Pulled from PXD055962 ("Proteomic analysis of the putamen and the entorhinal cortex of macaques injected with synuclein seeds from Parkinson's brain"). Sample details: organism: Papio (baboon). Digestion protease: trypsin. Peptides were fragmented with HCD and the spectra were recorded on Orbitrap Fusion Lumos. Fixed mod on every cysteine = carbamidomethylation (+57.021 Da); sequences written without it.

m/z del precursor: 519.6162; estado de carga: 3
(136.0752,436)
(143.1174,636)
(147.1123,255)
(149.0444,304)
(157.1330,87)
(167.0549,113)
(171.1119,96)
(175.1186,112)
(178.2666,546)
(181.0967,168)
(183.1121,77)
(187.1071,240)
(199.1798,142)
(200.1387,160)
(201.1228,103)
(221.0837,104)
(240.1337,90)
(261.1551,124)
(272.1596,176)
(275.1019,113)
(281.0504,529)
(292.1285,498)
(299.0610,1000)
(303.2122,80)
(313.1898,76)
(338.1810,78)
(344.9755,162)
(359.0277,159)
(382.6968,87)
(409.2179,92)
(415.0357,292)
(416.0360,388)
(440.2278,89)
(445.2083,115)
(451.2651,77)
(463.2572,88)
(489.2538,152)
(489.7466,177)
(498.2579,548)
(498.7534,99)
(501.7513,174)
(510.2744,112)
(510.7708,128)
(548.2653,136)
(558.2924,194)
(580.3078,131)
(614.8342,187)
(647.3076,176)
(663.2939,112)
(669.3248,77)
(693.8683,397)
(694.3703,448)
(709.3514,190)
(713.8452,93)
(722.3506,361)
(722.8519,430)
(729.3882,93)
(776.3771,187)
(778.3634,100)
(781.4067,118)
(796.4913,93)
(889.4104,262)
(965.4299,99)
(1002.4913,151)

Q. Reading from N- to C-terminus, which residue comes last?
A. It is lysine (K).

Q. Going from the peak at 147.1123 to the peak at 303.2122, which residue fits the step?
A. Between the peaks lies a gap of 156.0999, matching arginine (R), for which the residue mass is 156.1011.

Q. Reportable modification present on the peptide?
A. No.

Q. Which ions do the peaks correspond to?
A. {"147.1123": "y1", "303.2122": "y2", "647.3076": "y6", "889.4104": "y8", "445.2083": "y8^2", "1002.4913": "y9", "501.7513": "y9^2", "558.2924": "y10^2", "614.8342": "y11^2", "693.8683": "y13^2", "171.1119": "b2", "240.1337": "b3-H2O", "143.1174": "a2", "272.1596": "ISA internal", "694.3703": "y13^2 isotope"}

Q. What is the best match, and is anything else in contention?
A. GISALLLNQGDGDRK (prob. 99%)

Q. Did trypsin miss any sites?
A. 1, on the C-terminal side of R14.

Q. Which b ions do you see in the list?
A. b2.

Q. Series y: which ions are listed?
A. y1, y2, y6, y8, y9, y10, y11 and y13.